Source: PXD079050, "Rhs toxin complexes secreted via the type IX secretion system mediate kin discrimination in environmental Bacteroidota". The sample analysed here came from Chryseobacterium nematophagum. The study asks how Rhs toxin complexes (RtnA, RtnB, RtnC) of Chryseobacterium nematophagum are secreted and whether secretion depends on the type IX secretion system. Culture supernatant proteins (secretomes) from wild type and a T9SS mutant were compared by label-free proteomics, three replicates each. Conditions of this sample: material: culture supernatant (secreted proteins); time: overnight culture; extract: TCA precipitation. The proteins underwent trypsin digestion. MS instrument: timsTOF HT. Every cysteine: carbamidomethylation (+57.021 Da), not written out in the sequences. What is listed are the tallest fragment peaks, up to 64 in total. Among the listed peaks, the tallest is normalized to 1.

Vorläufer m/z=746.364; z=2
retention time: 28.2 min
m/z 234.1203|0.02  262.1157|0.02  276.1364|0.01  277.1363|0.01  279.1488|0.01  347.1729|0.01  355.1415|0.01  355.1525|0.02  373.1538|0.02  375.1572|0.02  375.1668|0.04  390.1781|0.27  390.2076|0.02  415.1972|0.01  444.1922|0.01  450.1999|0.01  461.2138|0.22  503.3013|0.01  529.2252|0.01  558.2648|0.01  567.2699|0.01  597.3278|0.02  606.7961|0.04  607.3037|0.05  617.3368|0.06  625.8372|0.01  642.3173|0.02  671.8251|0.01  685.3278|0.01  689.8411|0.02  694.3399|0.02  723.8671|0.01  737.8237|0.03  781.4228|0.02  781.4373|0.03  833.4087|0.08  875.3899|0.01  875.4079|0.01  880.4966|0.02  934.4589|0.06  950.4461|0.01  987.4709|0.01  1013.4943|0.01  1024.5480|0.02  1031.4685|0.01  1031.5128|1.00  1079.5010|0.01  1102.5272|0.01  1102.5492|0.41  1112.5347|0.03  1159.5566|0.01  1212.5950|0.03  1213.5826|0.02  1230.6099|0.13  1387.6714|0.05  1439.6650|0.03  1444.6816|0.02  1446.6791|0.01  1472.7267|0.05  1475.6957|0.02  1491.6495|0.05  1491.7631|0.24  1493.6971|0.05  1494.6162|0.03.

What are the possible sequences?
NFQAPTSENIQSR
Estimated probability: 0.99
Other contenders: none

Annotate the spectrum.
y3 (390.21); y5 (617.34); y7 (833.41); y8 (934.46); y9 (1031.51); y10 (1102.55); y11 (1230.61); b2 (262.12); b3 (390.18); b4 (461.21); b5 (558.26); b8 (875.39); b10 (1102.53); y9-H2O (1013.49); y11-H2O (1212.60); y11-NH3 (1213.58); y11-H2O++ (606.80); b3-NH3 (373.15); b4-NH3 (444.19); a2 (234.12); internal FQ (276.14); internal FQA (347.17); internal PTSEN (529.23)

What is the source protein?
DUF4377 domain-containing protein (D1632_09285, A0A3M7LDV6), residues 15 to 27.